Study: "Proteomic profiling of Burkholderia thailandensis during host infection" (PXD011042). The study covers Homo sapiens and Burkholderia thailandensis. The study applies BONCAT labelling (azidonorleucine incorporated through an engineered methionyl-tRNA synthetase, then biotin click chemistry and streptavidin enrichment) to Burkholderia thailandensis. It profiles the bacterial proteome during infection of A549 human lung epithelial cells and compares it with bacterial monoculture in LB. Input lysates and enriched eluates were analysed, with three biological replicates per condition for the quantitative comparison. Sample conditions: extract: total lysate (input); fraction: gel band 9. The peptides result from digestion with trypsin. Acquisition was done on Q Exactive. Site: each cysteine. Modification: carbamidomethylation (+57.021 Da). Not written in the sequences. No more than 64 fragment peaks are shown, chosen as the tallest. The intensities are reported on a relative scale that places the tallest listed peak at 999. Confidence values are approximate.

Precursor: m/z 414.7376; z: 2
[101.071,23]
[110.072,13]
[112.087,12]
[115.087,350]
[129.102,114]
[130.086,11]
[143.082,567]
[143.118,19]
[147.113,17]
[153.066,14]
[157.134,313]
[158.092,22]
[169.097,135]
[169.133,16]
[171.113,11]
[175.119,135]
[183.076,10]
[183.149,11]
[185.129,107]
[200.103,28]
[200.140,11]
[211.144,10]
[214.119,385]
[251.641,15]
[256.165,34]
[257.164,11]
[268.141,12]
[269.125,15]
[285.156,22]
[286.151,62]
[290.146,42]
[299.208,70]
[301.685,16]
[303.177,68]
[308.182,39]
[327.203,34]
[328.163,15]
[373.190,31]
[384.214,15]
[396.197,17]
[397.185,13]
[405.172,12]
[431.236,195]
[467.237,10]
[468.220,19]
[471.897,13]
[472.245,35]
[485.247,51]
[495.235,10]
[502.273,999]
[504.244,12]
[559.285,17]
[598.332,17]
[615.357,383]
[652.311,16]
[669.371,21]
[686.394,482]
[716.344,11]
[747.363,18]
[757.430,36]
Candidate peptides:
- AAAIAQQR, 99%
Molecular formula: C34H61N13O11
Precursor mass error: -0.8 ppm
Explained intensity: 85%
Backbone bonds with an ion: 7 of 7
Species: Burkholderia thailandensis
Neutral mass: 827.461 Da
Peak labels:
175.119 y1
303.177 y2
431.236 y3
502.273 y4
251.641 y4++
615.357 y5
308.182 y5++
686.394 y6
757.430 y7
143.082 b2
214.119 b3
327.203 b4
158.092 y1-NH3
286.151 y2-NH3
485.247 y4-NH3
598.332 y5-NH3
669.371 y6-NH3
115.087 a2
299.208 a4
157.134 internal AI-CO
185.129 internal AI
200.103 internal AQ
256.165 internal AAI
328.163 internal AQQ
101.071 immonium Q
112.087 immonium R-NH3